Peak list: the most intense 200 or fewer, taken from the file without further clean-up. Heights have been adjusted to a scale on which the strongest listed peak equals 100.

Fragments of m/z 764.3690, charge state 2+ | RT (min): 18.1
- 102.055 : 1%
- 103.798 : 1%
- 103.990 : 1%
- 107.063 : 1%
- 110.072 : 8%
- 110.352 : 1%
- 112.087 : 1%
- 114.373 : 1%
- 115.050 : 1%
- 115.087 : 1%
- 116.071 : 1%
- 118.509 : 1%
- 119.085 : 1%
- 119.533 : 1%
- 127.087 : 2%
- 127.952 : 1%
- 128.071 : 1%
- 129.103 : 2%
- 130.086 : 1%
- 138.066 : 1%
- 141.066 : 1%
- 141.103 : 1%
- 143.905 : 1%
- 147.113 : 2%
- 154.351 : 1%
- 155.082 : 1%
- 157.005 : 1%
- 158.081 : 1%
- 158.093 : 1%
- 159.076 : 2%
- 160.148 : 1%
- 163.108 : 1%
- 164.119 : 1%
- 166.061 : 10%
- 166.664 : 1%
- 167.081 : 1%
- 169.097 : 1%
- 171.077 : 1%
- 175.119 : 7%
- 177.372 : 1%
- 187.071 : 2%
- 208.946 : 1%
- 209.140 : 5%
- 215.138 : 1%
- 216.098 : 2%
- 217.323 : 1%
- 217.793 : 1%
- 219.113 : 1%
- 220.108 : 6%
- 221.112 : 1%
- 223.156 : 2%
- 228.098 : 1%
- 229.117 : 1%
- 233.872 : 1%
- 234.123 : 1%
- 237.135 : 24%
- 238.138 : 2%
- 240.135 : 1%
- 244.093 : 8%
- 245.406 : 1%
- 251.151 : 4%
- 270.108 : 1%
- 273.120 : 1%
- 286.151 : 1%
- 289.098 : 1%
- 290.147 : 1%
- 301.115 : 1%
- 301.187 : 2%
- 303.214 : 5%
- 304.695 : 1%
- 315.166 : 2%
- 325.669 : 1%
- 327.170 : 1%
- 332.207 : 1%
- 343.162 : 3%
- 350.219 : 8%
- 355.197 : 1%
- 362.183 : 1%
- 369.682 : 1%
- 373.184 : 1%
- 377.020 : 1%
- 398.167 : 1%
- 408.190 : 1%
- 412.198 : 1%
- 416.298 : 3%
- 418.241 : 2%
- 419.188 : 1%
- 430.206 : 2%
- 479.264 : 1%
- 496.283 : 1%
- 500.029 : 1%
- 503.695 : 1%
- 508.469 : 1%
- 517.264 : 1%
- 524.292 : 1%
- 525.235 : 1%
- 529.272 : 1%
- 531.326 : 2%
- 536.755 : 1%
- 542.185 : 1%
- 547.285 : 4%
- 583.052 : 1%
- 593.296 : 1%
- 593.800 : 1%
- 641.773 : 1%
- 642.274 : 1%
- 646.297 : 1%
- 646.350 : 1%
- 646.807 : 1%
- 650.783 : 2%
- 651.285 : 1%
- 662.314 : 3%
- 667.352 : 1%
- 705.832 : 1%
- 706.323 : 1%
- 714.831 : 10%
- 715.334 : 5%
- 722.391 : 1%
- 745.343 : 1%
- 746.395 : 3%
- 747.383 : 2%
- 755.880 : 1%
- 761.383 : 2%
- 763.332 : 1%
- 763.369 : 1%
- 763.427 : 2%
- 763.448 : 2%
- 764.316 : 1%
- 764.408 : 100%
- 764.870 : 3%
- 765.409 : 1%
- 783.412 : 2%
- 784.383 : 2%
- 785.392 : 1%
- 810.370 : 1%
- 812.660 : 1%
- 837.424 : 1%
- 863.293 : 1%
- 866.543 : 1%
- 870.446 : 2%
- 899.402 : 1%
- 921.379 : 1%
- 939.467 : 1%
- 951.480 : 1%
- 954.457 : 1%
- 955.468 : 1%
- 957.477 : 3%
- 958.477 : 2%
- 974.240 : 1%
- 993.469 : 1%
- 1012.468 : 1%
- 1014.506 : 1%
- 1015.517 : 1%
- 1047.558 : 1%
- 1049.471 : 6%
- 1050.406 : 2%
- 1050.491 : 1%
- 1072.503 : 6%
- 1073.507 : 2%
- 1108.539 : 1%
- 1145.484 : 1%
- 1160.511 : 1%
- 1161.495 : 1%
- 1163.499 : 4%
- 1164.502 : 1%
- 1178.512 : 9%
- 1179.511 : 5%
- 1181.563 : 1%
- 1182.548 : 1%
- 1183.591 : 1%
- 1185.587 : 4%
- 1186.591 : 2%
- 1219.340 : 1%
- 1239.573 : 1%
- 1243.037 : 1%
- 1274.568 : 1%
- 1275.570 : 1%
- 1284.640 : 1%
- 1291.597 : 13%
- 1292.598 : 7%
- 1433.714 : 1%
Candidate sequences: {"VHLEC(cam)QVDEDRK": 0.99}
Modified residues: carbamidomethylation on C5; Elemental formula: C62H102N20O23S; Error: +5.7 ppm; Protein match: Titin (TTN, Q8WZ42); Residues the ladder does not order: C5-Q6
Ion assignments: 102.055 is E immonium, 110.072 is H immonium, 112.087 is R-NH3 immonium, 129.103 is y1-H2O, 130.086 is y1-NH3, 147.113 is y1, 209.140 is a2, 223.156 is internal-HL-CO, 237.135 is b2, 238.138 is b2 isotope, 251.151 is internal-HL, 289.098 is internal-C(cam)Q, 303.214 is y2, 332.207 is b3-H2O, 343.162 is internal-QVD, 350.219 is b3, 418.241 is y3, 479.264 is b4, 525.235 is y8^2+, 529.272 is y4-H2O, 547.285 is y4, 646.297 is y10^2+, 662.314 is y5, 705.832 is y11-H2O^2+, 706.323 is y11-NH3^2+, 714.831 is y11^2+, 715.334 is y11^2+ isotope, 761.383 is y6, 1049.471 is y8, 1160.511 is y9-H2O, 1161.495 is y9-NH3, 1178.512 is y9, 1179.511 is y9 isotope, 1274.568 is y10-NH3, 1275.570 is y10-NH3 isotope, 1291.597 is y10, 1292.598 is y10 isotope

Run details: Source organism: Homo sapiens. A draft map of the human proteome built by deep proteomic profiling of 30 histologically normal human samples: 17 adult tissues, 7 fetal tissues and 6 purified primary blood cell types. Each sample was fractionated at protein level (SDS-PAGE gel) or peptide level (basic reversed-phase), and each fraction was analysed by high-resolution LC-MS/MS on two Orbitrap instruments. Experimental condition: clinical group: histologically normal; time: adult; material: esophagus; extract: basic reversed-phase peptide fractionation; method: basic reversed-phase fractionation, LTQ Orbitrap Velos; fraction: 03. Digestion was done with trypsin. The spectra were recorded with HCD fragmentation.